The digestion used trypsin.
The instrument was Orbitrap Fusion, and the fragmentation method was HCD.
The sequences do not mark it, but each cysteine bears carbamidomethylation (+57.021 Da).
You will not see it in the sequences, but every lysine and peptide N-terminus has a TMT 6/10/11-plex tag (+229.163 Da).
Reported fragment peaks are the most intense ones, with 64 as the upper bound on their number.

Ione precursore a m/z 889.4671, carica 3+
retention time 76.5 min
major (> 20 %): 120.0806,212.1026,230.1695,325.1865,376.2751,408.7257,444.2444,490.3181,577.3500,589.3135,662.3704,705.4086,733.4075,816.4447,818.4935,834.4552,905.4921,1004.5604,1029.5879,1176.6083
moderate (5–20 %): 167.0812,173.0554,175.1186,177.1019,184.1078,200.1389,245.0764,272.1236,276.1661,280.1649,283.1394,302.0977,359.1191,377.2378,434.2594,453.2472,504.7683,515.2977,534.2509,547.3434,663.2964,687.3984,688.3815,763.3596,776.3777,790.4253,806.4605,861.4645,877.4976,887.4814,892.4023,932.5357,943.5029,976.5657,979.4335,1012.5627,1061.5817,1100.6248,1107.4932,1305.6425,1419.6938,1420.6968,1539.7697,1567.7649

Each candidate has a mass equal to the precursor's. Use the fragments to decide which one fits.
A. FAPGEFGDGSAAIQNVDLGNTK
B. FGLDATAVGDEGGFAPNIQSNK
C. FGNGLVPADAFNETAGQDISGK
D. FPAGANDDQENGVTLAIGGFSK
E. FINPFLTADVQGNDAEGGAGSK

B, FGLDATAVGDEGGFAPNIQSNK. Looking at matched b and y ions, we get 2 for A, 21 for B, 4 for C, 2 for D and 7 for E.

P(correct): 99%
Ion assignments: y1 376.2751 | y2 490.3181 | y3 577.3500 | y4 705.4086 | y5 818.4935 | y6 932.5357 | y7 1029.5879 | y7^2+ 515.2977 | y8 1100.6248 | b1 377.2378 | b2 434.2594 | b3 547.3434 | b4 662.3704 | b5 733.4075 | b6 834.4552 | b7 905.4921 | b8 1004.5604 | b9 1061.5817 | b10 1176.6083 | b11 1305.6425 | b13 1419.6938 | y4-H2O 687.3984 | y4-NH3 688.3815 | y7-NH3 1012.5627 | b6-H2O 816.4447 | b7-H2O 887.4814 | a6 806.4605 | a7 877.4976 | a8 976.5657 | internal GD 173.0554 | internal PN-CO 184.1078 | internal PN 212.1026 | internal DE 245.0764 | internal VGD 272.1236 | internal APN 283.1394 | internal GDE 302.0977 | internal PNI 325.1865 | internal GDEG 359.1191 | internal PNIQ 453.2472 | imm F 120.0806 | intact tag 230.1695 | b13 iso1 1420.6968